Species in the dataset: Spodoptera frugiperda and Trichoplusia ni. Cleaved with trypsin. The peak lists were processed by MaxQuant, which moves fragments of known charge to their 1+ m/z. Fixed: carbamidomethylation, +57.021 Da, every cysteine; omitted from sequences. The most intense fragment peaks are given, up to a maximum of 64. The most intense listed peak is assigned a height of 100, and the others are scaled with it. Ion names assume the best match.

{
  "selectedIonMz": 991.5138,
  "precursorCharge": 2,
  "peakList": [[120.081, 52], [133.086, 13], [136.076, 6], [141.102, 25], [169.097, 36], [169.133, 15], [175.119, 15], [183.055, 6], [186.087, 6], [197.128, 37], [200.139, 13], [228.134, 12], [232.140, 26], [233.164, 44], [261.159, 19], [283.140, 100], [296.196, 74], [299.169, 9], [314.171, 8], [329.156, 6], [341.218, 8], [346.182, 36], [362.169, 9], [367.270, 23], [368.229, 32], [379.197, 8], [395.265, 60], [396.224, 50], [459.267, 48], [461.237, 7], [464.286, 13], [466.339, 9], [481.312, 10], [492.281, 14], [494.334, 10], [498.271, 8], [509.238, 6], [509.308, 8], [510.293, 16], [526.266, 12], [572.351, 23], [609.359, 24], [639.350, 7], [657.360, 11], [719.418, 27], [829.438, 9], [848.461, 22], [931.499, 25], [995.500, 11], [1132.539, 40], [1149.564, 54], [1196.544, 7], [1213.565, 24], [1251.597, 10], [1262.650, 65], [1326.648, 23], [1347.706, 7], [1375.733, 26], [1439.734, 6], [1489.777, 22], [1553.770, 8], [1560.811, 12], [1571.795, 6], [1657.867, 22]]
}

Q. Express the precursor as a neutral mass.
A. That works out to 1981.013 Da: (m/z − 1.00728) × 2.

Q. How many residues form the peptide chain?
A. 16 residues.

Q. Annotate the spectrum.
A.
175.12 → y1 +R
232.14 → y2 +G
346.18 → y3 +N
459.27 → y4 +L
572.35 → y5 +I
719.42 → y6 +F
848.46 → y7 +E
995.50 → y8 +M(ox)
1213.57 → y9 +W(diox)
1326.65 → y10 +L
1439.73 → y11 +L
1553.77 → y12 +N
261.16 → b2 +FL
329.16 → y3-NH3
931.50 → y8-CH4SO
1149.56 → y9-CH4SO
1196.54 → y9-NH3
1262.65 → y10-CH4SO
1375.73 → y11-CH4SO
1489.78 → y12-CH4SO
1560.81 → y13-CH4SO
1657.87 → y14-CH4SO
526.27 → b5-NH3
639.35 → b6-NH3
233.16 → a2
283.14 → int PAN
299.17 → int ANL
341.22 → int NLL
396.22 → int LPAN
509.31 → int PANLL
120.08 → Imm-F

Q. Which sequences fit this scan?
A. FLPANLLW(diox)M(ox)EFILNGR
Reliability: good, 90%